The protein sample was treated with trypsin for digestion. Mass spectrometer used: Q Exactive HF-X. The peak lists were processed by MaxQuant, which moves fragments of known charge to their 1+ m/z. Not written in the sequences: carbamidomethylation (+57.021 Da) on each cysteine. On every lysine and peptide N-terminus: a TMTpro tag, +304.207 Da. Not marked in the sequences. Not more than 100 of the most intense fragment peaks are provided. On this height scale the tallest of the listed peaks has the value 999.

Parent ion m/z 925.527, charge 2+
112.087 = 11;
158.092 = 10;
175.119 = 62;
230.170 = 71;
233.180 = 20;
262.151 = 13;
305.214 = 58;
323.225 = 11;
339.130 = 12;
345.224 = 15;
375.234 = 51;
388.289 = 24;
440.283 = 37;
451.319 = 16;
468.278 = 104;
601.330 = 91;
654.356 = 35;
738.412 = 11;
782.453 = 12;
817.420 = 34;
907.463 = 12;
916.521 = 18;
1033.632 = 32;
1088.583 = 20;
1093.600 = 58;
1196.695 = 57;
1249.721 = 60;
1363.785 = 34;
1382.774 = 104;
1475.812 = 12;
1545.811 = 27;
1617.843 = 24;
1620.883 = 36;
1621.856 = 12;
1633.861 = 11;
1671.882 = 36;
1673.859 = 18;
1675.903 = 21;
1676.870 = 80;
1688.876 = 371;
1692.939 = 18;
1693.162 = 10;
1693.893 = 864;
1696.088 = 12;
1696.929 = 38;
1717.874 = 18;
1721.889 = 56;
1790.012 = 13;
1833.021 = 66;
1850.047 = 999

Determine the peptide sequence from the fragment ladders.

The precursor at m/z 925.527 with charge 2+ has a neutral mass of 1849.039 Da.

Here is the y series, read from the C-terminus and starting from water plus a proton (19.018):
y1 175.119: +156.101 = R
y2 262.151: +87.032 = S
y3 375.234: +113.083 = L/I
y5 601.330: +226.096 = perhaps E + P (order unknown)
y6 1033.632: +432.302 = K(+304.21)
y7 1196.695: +163.063 = Y
y8 1382.774: +186.079 = W
From the last y ion to the whole peptide (MH+): 467.27 = Y with the terminal +304.21

b series, N-terminal end first, starting from the mass of a proton (1.007):
b1 468.278: +467.271 = Y with the terminal +304.21
b2 654.356: +186.078 = W
b3 817.420: +163.064 = Y
b4 1249.721: +432.301 = K(+304.21)
b6 1475.812: +226.091 = perhaps E + P (order unknown)
From the final b ion to the full peptide (MH+, water subtracted): 356.22 = an unread stretch

These steps get as far as YWYK<226.091>LSR, leaving the gaps open. Mass does not tell L from I, so L stands for either.

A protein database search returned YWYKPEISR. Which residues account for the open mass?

226.091 Da is PE, whose residues add up to 226.095.
Total: 1849.038 Da calculated, 1849.039 Da from the precursor.

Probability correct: 0.99
Marked peaks: R-NH3 immonium = 112.087, y1-NH3 = 158.092, y1 = 175.119, y2 = 262.151, cleaved tag = 305.214, y3 = 375.234, a1 = 440.283, b1 = 468.278, y5 = 601.330, b2 = 654.356, b6^2 = 738.412, b3 = 817.420, precursor-H2O^2 = 916.521, y6 = 1033.632, y7 = 1196.695, b4 = 1249.721, y8 = 1382.774, b6 = 1475.812, precursor = 1850.047